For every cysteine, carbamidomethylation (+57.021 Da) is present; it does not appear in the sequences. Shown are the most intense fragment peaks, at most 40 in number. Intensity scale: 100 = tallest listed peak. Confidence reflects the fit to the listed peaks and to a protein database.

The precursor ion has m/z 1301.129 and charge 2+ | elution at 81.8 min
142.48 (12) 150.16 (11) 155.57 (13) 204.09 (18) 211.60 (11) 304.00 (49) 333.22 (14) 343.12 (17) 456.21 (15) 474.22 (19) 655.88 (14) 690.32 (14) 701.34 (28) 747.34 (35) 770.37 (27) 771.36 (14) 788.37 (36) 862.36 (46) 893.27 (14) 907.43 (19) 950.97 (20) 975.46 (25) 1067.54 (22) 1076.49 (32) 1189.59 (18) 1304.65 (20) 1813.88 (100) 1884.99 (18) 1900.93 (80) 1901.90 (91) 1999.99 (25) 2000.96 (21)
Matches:
  GDSTLQVSPGLNENLTIN(deam)GGGWNEK (high, 90%)
PTMs: deamidation on N18; Elemental formula: C110H173N31O42; Calculated mass: 2600.2354 Da; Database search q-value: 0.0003; Source protein: Metadherin (MTDH, A0A3Q1MQI0); Observed mass: 2600.243 Da; Order not shown by the fragments: G1-L5, P9-N14, G20-K25
Interpreted peaks: b4-H2O (343.12) | b5-H2O (456.21) | b5 (474.22) | y6 (690.32) | b7 (701.34) | y7 (747.34) | b8-H2O (770.37) | b8-NH3 (771.36) | b8 (788.37) | y8 (862.36) | y17²⁺ (907.43) | y18²⁺ (950.97) | y9 (975.46) | y10 (1076.49) | y11 (1189.59) | y17 (1813.88) | y18 (1900.93) | y19 (1999.99)

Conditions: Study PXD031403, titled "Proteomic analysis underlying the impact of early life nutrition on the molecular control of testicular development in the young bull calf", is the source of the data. Sample from Bos taurus. Sample details: material: testes parenchyma. Protease: trypsin. Peptides were fragmented with HCD and the spectra were recorded on Q Exactive.